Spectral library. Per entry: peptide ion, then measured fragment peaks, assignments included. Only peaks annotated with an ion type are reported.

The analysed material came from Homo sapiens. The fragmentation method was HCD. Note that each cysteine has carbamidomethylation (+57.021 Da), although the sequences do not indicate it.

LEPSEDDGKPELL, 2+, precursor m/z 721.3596
185.092, 56 "int(PS)"
199.107, 12 "int(EP-CO)"
215.138, 133 "a2"
217.081, 14 "int(SE)"
227.103, 46 "int(EP)"
243.133, 90 "b2"
245.186, 14 "y2"
296.124, 40 "int(EPS-H2O)"
314.134, 13 "int(EPS)"
340.186, 44 "b3"
429.161, 55 "int(PSED)"
471.279, 82 "y4"
525.739, 15 "b10-H2O++"
534.747, 95 "b10++"
591.287, 75 "y11-H2O++"
600.292, 1000 "y11++"
656.395, 56 "y6"
771.426, 54 "y7"
886.448, 81 "y8"
1015.490, 60 "y9"
1068.485, 76 "b10"
1102.528, 184 "y10"
1199.579, 259 "y11"
Conf.: very strong

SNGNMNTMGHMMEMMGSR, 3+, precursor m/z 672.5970
104.053, 260 "imm M"
110.072, 107 "imm H"
172.072, 134 "int(NG)"
174.087, 147 "a2"
175.119, 89 "y1"
184.072, 61 "b2-H2O"
185.056, 268 "b2-NH3"
195.088, 83 "int(GH)"
202.082, 760 "b2"
216.098, 74 "int(NT)"
241.093, 72 "b3-H2O"
242.077, 109 "b3-NH3"
259.103, 148 "b3"
319.172, 197 "y3"
356.119, 254 "b4-NH3"
450.212, 220 "y4"
487.160, 71 "b5-NH3"
555.221, 262 "y9++"
581.253, 331 "y5"
583.732, 310 "y10++"
649.253, 244 "y11++"
666.590, 115 "precursor-H2O+++"
690.769, 90 "y12-H2O++"
699.775, 460 "y12++"
710.296, 384 "y6"
747.792, 176 "y13-H2O++"
748.288, 224 "y13-NH3++"
756.797, 799 "y13++"
813.312, 93 "y14-H2O++"
822.318, 562 "y14++"
841.336, 605 "y7"
870.829, 87 "y15-NH3++"
879.339, 229 "y15++"
898.845, 110 "y16-H2O++"
899.339, 338 "y16-NH3++"
907.849, 1000 "y16++"
972.376, 499 "y8"
1109.432, 165 "y9"
1166.456, 366 "y10"
1297.499, 153 "y11"
1398.543, 74 "y12"
Conf.: very strong

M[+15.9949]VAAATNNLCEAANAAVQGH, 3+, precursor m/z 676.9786
102.054, 425 "imm E"
110.071, 418 "imm H"
133.042, 753 "imm C(cam)"
156.076, 538 "y1"
201.086, 223 "int(EA)"
213.097, 547 "y2"
219.115, 841 "a2"
247.110, 580 "b2"
290.079, 344 "int(CE)"
318.146, 713 "b3"
324.129, 240 "y3-NH3"
328.161, 188 "int(AANA)"
341.156, 786 "y3"
389.185, 275 "b4"
440.222, 434 "y4"
460.221, 531 "b5"
511.260, 577 "y5"
561.270, 283 "b6"
582.297, 387 "y6"
657.297, 179 "b7-H2O"
675.312, 212 "b7"
696.338, 768 "y7"
767.373, 619 "y8"
772.333, 172 "b8-NH3"
789.352, 1000 "b8"
838.414, 528 "y9"
967.454, 549 "y10"
1127.476, 592 "y11"
Conf.: very strong